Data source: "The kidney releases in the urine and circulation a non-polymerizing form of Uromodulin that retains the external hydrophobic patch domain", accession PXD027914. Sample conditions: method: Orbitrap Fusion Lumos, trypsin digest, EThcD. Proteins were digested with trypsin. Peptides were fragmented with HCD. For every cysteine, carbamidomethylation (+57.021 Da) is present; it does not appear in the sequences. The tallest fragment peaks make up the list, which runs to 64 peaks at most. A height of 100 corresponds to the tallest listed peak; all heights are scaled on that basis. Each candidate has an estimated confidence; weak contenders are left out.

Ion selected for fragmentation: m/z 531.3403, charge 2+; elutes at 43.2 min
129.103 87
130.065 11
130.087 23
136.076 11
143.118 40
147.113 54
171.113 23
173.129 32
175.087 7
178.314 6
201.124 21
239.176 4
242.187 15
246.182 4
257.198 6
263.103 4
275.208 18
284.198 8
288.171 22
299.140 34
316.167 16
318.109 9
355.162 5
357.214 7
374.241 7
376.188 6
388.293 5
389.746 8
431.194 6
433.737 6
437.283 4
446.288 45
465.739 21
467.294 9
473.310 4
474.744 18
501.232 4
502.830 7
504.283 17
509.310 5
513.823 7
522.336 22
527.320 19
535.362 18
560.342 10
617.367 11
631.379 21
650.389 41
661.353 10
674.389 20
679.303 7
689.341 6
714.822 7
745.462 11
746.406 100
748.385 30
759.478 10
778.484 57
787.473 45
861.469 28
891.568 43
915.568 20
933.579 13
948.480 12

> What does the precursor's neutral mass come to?
Mass (neutral) 1060.666 Da, computed as (m/z − 1.00728) × 2.

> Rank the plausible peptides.
1. GLLKDFLKK - secure

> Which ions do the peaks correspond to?
129.10 y1-H2O, 130.09 y1-NH3, 143.12 a2, 147.11 y1, 171.11 b2, 242.19 int(LK), 257.20 y2-H2O, 263.10 int(DF), 275.21 y2, 284.20 b3, 357.21 int(LKD), 376.19 int(DFL), 388.29 y3, 389.75 y6++, 437.28 y7-H2O++, 446.29 y7++, 502.83 y8++, 504.28 int(LKDF), 509.31 b5-H2O, 522.34 parent-H2O++, 527.32 b5, 535.36 y4, 650.39 y5, 674.39 b6, 759.48 a7, 778.48 y6, 787.47 b7, 891.57 y7, 915.57 b8

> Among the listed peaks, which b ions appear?
b2, b3, b5, b6, b7 and b8.

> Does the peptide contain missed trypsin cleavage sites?
The enzyme failed to cut after K4 and K8, giving a count of 2.

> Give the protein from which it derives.
Pepsin A-4 (PGA4, P0DJD7), residues 36 to 44; it is shared, with other genes numbering 2.